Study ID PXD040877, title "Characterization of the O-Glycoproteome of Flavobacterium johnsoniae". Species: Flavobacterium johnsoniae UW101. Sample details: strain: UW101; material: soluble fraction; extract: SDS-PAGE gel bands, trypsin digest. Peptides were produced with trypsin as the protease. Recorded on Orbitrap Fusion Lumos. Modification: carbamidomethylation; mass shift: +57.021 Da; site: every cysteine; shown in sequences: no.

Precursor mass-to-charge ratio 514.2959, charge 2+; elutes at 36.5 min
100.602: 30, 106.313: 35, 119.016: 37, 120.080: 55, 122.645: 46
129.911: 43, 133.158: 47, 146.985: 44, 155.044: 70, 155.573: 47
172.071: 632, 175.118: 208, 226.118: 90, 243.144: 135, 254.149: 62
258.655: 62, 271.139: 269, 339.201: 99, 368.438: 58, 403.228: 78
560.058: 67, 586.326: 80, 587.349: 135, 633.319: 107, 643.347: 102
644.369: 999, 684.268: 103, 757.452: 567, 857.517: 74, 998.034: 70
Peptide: GNVIGALLDR
Match confidence: 0.99
Also possible: n/a
Molecular formula: C44H78N14O14
Calculated monoisotopic mass: 1026.5822 Da
Precursor error: -4.8 ppm
Intensity explained: 69%
Bonds covered: 6 of 9
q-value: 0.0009
From protein: Glutamate synthase [NADPH] large chain (Fjoh_2161, A5FHX7)
Neutral mass: 1026.577 Da
Residues whose order the peaks leave open: G1-N2, A6-L7, L8-D9
Matched peaks: 155.044 (b2-NH3), 172.071 (b2), 175.118 (y1), 243.144 (a3), 271.139 (b3), 403.228 (y3), 587.349 (y5), 644.369 (y6), 757.452 (y7)